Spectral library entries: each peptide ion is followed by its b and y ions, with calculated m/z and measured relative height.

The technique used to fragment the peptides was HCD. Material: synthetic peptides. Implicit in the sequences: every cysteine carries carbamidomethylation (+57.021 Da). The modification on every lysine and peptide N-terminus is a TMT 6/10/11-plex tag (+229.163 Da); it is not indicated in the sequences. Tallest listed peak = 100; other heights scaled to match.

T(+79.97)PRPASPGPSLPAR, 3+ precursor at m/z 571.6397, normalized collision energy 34
651.8675|100 (y(13)^2),
332.6727|48 (b(3)^2),
411.1842|38 (b(1)),
1049.5739|23 (y(11)),
175.1190|12 (y(1)),
794.4519|7 (y(8)),
397.7296|5 (y(8)^2),
320.6925|4 (y(6)^2),
343.2088|4 (y(3)),
697.3992|4 (y(7)),
640.3777|3 (y(6)),
272.1661|2 (y(5)^2),
525.2905|2 (y(11)^2),
543.3250|2 (y(5)),
685.8552|2 (b(11)^2),
769.9001|2 (b(13)^2),
441.2456|1 (y(9)^2),
456.2929|1 (y(4)),
460.2336|1 (b(6)^2),
537.2708|1 (b(8)^2),
629.3132|1 (b(10)^2),
881.4839|1 (y(9))

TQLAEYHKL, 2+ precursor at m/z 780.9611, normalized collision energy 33
772.4402|100 (b(5)),
715.4138|63 (b(8)^2),
489.3598|51 (y(2)),
459.2765|43 (b(2)),
626.4187|40 (y(3)),
331.2179|36 (b(1)),
789.4821|36 (y(4)),
572.3605|35 (b(3)),
989.5618|30 (y(6)),
935.5035|29 (b(6)),
643.3976|28 (b(4)),
918.5247|19 (y(5)),
1072.5625|18 (b(7)),
1102.6458|14 (y(7)),
1230.7043|11 (y(8))

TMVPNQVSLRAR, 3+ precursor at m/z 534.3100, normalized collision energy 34
561.3268|100 (b(3)),
520.8016|37 (y(9)^2),
462.2584|31 (b(2)),
175.1190|25 (y(1)),
602.3733|18 (y(5)),
772.4225|15 (b(5)),
713.9055|14 (b(11)^2),
415.2538|9 (y(7)^2),
635.8561|9 (y(11)^2),
678.3870|9 (b(10)^2),
701.4417|9 (y(6)),
331.2179|8 (b(1)),
900.4811|7 (b(6)),
570.3358|6 (y(10)^2),
246.1561|5 (y(2)),
301.6903|5 (y(5)^2),
351.2245|4 (y(6)^2),
1040.5959|4 (y(9)),
829.5002|2 (y(7)),
943.5432|2 (y(8))

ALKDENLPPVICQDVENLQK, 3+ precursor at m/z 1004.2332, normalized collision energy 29
621.8765|100 (b(7)^2),
884.9769|97 (y(13)^2),
1242.7458|92 (b(7)),
670.4030|58 (b(8)^2),
768.4635|56 (b(10)^2),
565.3345|50 (b(6)^2),
1362.6885|42 (y(9)),
1129.6617|39 (b(6)),
860.5039|33 (y(5)),
504.3343|31 (y(2)),
376.2757|28 (y(1)),
731.4613|28 (y(4)),
825.0056|28 (b(11)^2),
959.5723|25 (y(6)),
1026.5636|25 (b(14)^2),
443.7917|22 (b(4)^2),
998.5404|22 (y(15)^2),
1074.5992|22 (y(7)),
1475.7726|22 (y(10)),
1768.9465|19 (y(13)),
1671.8937|17 (y(12)),
617.4184|14 (y(3)),
1202.6578|14 (y(8)),
886.5762|11 (b(4)),
508.3130|8 (b(5)^2),
718.9293|8 (b(9)^2),
905.0209|8 (b(12)^2),
1076.0978|8 (b(15)^2),
1140.6191|8 (b(16)^2),
1535.9198|8 (b(10)),
301.2073|6 (b(1)),
969.0502|6 (b(13)^2),
1015.6188|6 (b(5)),
1197.6406|6 (b(17)^2),
1254.1826|6 (b(18)^2),
1649.0038|6 (b(11)),
414.2914|3 (b(2)),
771.5493|3 (b(3)),
836.4505|3 (y(12)^2),
1574.8409|3 (y(11))

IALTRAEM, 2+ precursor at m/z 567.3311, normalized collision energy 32
492.8056|100 (b(7)^2),
791.4080|88 (y(7)),
527.3754|49 (b(3)),
343.2543|48 (b(1)),
392.7657|36 (b(5)^2),
414.2914|36 (b(2)),
628.4232|23 (b(4)),
150.0583|20 (y(1)),
720.3709|19 (y(6)),
607.2868|10 (y(5)),
506.2391|7 (y(4)),
279.1009|4 (y(2))

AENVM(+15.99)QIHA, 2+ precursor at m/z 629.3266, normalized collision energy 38
227.1139|100 (y(2)),
643.3613|57 (b(4)),
918.4553|33 (b(6)),
544.2928|32 (b(3)),
790.3967|25 (b(5)),
1031.5393|10 (b(7)),
430.2499|9 (b(2)),
340.1979|8 (y(3)),
301.2073|5 (b(1)),
584.8027|4 (b(8)^2),
468.2565|2 (y(4))

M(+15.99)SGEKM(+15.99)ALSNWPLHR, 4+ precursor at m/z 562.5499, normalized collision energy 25
522.3147|100 (y(4)),
770.3992|66 (b(10)^2),
613.3197|40 (b(7)^2),
261.6610|26 (y(4)^2),
669.8617|26 (b(8)^2),
909.4689|20 (y(7)),
547.2987|14 (y(9)^2),
713.3777|14 (b(9)^2),
863.4388|14 (b(11)^2),
504.2834|11 (b(5)^2),
577.8011|11 (b(6)^2),
708.3940|11 (y(5)),
822.4370|11 (y(6)),
175.1190|9 (y(1)),
354.7007|9 (y(5)^2),
425.2619|6 (y(3)),
455.2381|6 (y(7)^2),
312.1779|3 (y(2)),
411.7221|3 (y(6)^2),
533.2993|3 (y(11)^3),
691.6936|3 (b(14)^3)